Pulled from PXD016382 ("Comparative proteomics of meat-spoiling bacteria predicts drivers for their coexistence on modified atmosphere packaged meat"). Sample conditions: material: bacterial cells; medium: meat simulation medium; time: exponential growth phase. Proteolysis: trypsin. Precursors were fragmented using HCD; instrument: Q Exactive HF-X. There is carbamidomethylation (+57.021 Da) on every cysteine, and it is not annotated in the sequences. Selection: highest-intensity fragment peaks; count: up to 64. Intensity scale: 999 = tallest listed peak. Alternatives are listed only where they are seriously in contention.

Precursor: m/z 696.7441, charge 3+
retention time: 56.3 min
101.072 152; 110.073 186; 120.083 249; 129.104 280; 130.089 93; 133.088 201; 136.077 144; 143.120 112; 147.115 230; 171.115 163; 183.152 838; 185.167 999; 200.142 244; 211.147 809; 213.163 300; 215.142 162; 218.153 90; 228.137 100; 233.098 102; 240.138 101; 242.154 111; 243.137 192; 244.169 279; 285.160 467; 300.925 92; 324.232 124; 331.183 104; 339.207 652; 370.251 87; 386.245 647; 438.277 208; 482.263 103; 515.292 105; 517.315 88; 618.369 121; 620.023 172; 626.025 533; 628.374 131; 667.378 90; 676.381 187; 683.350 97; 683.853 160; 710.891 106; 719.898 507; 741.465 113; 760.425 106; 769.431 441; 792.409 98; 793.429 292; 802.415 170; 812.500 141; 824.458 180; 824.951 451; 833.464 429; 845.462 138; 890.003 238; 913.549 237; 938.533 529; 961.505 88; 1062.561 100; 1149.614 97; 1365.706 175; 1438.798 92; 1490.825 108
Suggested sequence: VIPLQVSGPFHTALLEPAAK [secure]
Backbone bonds with an ion: 14 of 19
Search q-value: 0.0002
Protein match: Malonyl CoA-acyl carrier protein transacylase (fabD, A0AAW9K019)
Location: 188-207
Organism: Carnobacterium maltaromaticum
Neutral mass: 2087.210 Da
Fragment assignments: y1 (147.12), y2 (218.15), y4 (386.25), y5 (515.29), y6 (628.37), y7 (741.47), y8 (812.50), y9 (913.55), y13++ (676.38), y14 (1438.80), y14++ (719.90), y15++ (769.43), y16++ (833.46), y17++ (890.00), y18++ (938.53), y18+++ (626.03), b2 (213.16), y1-H2O (129.10), y1-NH3 (130.09), y2-H2O (200.14), y13-H2O++ (667.38), y14-H2O++ (710.89), y15-H2O++ (760.43), y16-H2O++ (824.46), y16-NH3++ (824.95), a2 (185.17), internal-IP-CO (183.15), internal-IP (211.15), internal-LE-CO (215.14), internal-QV (228.14), internal-PAA (240.14), internal-LQ (242.15), internal-LE (243.14), internal-IPL (324.23), internal-PLQ (339.21), internal-PLQV (438.28), Q immonium (101.07), H immonium (110.07), F immonium (120.08)